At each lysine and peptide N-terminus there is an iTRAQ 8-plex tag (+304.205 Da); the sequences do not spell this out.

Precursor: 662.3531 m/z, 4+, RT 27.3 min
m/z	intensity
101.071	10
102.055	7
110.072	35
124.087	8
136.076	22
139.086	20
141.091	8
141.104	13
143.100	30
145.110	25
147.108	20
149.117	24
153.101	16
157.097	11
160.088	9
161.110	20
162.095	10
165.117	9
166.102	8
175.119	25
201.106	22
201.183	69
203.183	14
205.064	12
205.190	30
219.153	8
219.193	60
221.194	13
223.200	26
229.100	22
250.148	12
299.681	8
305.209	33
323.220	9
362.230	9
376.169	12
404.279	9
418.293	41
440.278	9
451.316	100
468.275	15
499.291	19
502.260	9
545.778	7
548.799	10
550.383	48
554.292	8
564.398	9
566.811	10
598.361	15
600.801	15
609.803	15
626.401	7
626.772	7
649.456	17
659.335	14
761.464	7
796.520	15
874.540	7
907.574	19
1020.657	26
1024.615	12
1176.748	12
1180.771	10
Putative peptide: GHVFEESQVM(+15.99)GTPMFVVK - 85% / GHVFEESQVMGTPM(+15.99)FVVK - 10%
Formula: C105[13C]14H188N28[15N]2O33S2
Theoretical neutral mass: 2645.3807 Da
Matched intensity: 35%
Cleavages seen: 12 of 17
Precursor neutral mass: 2645.383 Da
Assigned peaks, assuming the first: 451.316 (y1); 550.383 (y2); 649.456 (y3); 796.520 (y4); 1024.615 (y6); 362.230 (b1); 499.291 (b2); 250.148 (b2 2+); 598.361 (b3); 299.681 (b3 2+); 502.260 (b6 2+); 545.778 (b7 2+); 609.803 (b8 2+); 659.335 (b9 2+); 600.801 (b8-H2O 2+); 376.169 (internal PMF); 101.071 (immonium Q); 102.055 (immonium E); 110.072 (immonium H); 305.209 (intact tag)

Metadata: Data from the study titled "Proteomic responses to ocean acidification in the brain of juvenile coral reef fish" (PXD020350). Species of origin: Acanthochromis polyacanthus. The study examines how elevated CO2 (short-term, long-term developmental and inter-generational exposure) affects the brain proteome of 5-week-old juvenile spiny damselfish whose parents were either behaviourally sensitive or tolerant to elevated CO2. Pools of three brains per treatment and parental phenotype were labelled with iTRAQ 8-plex, giving two experiments (two family lines) each mixing four CO2 treatments for two parental phenotypes. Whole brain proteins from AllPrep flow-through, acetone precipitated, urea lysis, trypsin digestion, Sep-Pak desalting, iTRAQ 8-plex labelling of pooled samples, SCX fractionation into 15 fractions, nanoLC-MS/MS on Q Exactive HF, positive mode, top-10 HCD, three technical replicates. Recorded for this sample: material: whole brain; time: juvenile, 5 weeks old; extract: protein, tryptic peptides, SCX fractionated; mixed channels: control and elevated CO2 (short-term, long-term, inter-generational) for sensitive and tolerant parental phenotypes. The peptides result from digestion with trypsin. For these measurements the instrument was Q Exactive HF.